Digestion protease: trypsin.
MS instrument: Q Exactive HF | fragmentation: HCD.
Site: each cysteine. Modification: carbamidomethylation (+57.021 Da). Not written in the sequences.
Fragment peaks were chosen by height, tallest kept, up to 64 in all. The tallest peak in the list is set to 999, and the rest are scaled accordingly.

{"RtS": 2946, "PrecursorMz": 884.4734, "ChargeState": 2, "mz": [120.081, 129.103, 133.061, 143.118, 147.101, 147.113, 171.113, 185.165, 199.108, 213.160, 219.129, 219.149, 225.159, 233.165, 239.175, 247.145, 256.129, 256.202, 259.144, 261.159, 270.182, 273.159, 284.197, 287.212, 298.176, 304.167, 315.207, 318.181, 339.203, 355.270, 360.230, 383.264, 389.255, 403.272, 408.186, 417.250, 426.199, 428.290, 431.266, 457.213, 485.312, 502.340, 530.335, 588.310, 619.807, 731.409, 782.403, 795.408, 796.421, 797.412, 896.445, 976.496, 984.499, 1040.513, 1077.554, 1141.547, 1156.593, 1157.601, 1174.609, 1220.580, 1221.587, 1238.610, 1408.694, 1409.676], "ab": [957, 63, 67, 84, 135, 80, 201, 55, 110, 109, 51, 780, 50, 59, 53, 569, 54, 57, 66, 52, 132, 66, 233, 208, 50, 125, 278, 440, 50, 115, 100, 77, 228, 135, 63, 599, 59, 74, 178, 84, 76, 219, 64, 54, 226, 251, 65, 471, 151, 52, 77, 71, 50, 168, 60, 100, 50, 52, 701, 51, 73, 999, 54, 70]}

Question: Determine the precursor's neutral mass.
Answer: In daltons, 1766.932, from (m/z − 1.00728) × 2.

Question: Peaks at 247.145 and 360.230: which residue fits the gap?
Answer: The difference is 113.085, which corresponds to leucine or isoleucine (L/I), residue mass 113.084.

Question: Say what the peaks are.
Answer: 1238.610 = y11, 120.081 = imm(F), 219.149 = a2, 1174.609 = y11-CH4SO, 417.250 = b4, 247.145 = b2, 795.408 = y6, 731.409 = y6-CH4SO, 284.197 = int. LGL, 389.255 = a4, 619.807 = y11²⁺, 502.340 = a5, 171.113 = int. LG, 1040.513 = y9, 270.182 = int. VLG, 199.108 = int. PT, 213.160 = int. VL, 360.230 = b3, 1141.547 = y10, 143.118 = int. LG-CO, 457.213 = y3, 147.113 = y1, 383.264 = int. VLGL, 1221.587 = y11-NH3, 530.335 = b5, 129.103 = y1-H2O, 1077.554 = y10-CH4SO, 185.165 = int. VL-CO, 256.129 = int. PTG, 339.203 = int. PLQ

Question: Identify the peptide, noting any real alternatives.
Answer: FVLGLPTGSTPLQM(ox)YK (confidence 0.99)

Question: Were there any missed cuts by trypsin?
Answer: Zero missed sites.

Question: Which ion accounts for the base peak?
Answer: The annotation at m/z 1238.610 is y11, which stands for the last 11 residues (PTGSTPLQMYK), charge 1+.